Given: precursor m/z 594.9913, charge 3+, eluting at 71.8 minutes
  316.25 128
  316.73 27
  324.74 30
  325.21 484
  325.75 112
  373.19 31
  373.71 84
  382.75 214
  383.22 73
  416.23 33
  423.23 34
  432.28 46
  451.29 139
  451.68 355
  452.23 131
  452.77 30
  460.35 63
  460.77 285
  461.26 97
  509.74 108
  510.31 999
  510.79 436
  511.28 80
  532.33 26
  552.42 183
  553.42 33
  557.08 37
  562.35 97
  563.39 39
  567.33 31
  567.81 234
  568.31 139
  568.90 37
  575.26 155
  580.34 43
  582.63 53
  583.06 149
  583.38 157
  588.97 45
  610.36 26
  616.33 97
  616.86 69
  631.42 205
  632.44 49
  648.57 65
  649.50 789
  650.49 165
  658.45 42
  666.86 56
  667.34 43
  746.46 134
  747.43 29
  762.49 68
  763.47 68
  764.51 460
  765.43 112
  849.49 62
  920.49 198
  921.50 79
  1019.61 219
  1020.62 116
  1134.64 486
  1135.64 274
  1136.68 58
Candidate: (tmtpro)-MYYSAVDPTK(tmtpro)
Match probability: 99%
Mods: a TMTpro tag on the N-terminus and a TMTpro tag on K10
Bond coverage: 7 of 9
Measured neutral mass: 1781.952 Da
Order not fixed by the main ion series: M1-Y3
Peak identities: y3^2 = 325.21, y4^2 = 382.75, y5^2 = 432.28, y1 = 451.29, b5-H2O^2 = 451.68, b5^2 = 460.77, b6^2 = 510.31, y2 = 552.42, y2 iso1 = 553.42, b7^2 = 567.81, b8^2 = 616.33, y3-H2O = 631.42, y3 = 649.50, y3 iso1 = 650.49, b9^2 = 666.86, y4-H2O = 746.46, y4-H2O iso1 = 747.43, b3 = 762.49, y4 = 764.51, y4 iso1 = 765.43, b4 = 849.49, b5 = 920.49, b5 iso1 = 921.50, b6 = 1019.61, b6 iso1 = 1020.62, b7 = 1134.64, b7 iso1 = 1135.64

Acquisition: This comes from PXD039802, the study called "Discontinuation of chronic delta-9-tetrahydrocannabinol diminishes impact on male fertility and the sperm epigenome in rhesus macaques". This sample is of Macaca mulatta origin. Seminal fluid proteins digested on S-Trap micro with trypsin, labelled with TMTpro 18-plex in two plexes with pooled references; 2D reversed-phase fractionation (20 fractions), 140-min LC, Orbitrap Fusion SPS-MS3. Conditions of this sample: run type: fraction series; material: seminal fluid; mixed conditions: pre-THC, moderate THC, heavy THC and post-discontinuation samples plus pooled reference. The digest was prepared with trypsin. Which instrument? Orbitrap Fusion. Low-resolution MS/MS; allow 0.5 m/z on fragment masses.